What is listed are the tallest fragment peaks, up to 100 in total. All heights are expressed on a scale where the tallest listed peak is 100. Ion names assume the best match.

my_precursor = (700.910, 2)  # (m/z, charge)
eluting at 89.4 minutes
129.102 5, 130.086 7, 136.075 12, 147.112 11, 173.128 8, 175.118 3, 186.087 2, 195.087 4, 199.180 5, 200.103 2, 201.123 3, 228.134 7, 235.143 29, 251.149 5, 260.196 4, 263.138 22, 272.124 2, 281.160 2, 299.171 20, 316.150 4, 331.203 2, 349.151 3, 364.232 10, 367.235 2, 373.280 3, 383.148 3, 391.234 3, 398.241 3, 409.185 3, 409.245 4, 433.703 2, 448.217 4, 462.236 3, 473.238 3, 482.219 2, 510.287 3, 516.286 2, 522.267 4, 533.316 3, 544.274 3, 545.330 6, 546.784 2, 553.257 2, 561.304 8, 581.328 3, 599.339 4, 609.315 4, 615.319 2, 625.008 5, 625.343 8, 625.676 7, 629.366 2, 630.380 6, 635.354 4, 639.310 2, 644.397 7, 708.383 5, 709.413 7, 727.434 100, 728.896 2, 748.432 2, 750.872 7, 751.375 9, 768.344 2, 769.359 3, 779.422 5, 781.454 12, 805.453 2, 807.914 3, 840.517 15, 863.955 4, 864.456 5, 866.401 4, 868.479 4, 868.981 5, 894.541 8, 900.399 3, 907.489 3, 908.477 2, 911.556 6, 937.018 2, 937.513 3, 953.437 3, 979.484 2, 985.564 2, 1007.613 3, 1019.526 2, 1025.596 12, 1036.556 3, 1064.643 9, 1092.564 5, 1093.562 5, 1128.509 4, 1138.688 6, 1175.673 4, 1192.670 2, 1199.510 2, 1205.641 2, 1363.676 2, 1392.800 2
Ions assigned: 147.11 = y1 +K, 630.38 = y6, 727.43 = y7 +P, 840.52 = y8 +I, 911.56 = y9 +A, 1025.60 = y10 +N, 1138.69 = y11 +I, 263.14 = b2 +YV, 561.30 = b5 +INA, 129.10 = y1-H2O, 130.09 = y1-NH3, 201.12 = y2-NH3, 473.24 = b4-NH3, 544.27 = b5-NH3, 235.14 = a2, 186.09 = internal NA, 228.13 = internal IN, 299.17 = internal INA, 398.24 = internal VINA, 409.25 = internal IPPT, 510.29 = internal PPTLT, 581.33 = internal PPTLTA, 136.08 = imm(Y)
First choice: YVINAIPPTLTAK (confidence 99%)
Modifications: none
Formula: C66H109N15O18
Calculated mass: 1399.8075 Da
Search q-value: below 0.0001
Protein: Amine oxidase [flavin-containing] A (MAOA, P21397)
Location: 268-280
Organism: Homo sapiens

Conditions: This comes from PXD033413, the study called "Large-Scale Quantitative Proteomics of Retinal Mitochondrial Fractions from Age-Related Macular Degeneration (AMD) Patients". The sample comes from Homo sapiens. The sample: material: retinal pigment epithelium, organelle-enriched fraction; clinical group: early AMD (Minnesota Grading System stage 2). Protease: trypsin. MS instrument: Orbitrap Fusion Lumos.